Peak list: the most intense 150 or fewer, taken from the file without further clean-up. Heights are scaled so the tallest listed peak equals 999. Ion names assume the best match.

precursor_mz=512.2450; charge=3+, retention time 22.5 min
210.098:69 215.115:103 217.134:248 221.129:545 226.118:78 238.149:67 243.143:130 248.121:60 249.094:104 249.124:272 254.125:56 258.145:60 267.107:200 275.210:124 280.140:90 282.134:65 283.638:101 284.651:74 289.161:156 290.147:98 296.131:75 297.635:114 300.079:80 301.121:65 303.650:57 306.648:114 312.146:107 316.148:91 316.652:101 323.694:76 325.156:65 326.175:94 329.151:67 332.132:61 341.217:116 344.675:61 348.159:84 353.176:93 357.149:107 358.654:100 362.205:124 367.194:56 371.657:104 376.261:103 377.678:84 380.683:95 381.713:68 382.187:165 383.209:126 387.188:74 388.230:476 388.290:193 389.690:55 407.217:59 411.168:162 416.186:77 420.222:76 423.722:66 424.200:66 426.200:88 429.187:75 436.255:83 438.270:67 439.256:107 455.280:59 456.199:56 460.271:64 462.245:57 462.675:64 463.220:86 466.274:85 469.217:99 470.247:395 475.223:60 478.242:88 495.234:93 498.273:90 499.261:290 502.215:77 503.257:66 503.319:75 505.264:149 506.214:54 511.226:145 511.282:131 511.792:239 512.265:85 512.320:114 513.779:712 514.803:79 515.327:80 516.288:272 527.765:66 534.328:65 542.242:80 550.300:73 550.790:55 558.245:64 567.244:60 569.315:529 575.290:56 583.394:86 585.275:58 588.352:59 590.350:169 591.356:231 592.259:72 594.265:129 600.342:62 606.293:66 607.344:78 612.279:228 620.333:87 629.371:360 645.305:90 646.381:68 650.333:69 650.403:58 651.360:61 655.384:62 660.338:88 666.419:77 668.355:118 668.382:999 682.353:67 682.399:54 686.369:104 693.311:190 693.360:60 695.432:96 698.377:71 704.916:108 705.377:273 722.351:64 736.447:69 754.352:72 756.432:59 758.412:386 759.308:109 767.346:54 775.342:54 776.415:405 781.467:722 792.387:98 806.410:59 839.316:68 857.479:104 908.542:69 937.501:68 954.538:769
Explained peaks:
275.210  y2
388.290  y3
503.319  y4
590.350  y5
705.377  y6
776.415  y7
382.187  b3
612.279  b5
759.308  b6
344.675  y6-NH3++
758.412  y7-H2O
594.265  b5-H2O
297.635  b5-H2O++
217.134  a2
Leading candidate: (+26)-AFHETM(ox)ADSDLKK
Reliability: highly likely
Modified residues: an acetaldehyde adduct on the N-terminus and oxidation on M6 | Calculated mass: 1533.7133 Da | Protein: 26S proteasome non-ATPase regulatory subunit 2 homolog A (RPN1A, Q9SIV2) | Observed mass: 1533.713 Da | Order not shown by the fragments: A1-H3, E4-T5

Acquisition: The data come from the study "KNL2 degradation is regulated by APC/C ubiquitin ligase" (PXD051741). Organism(s): Arabidopsis thaliana. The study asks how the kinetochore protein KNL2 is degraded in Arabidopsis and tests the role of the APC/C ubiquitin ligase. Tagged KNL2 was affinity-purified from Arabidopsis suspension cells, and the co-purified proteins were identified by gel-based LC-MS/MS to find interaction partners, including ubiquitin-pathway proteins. Proteins were cut into peptides with trypsin. For these measurements the instrument was maXis.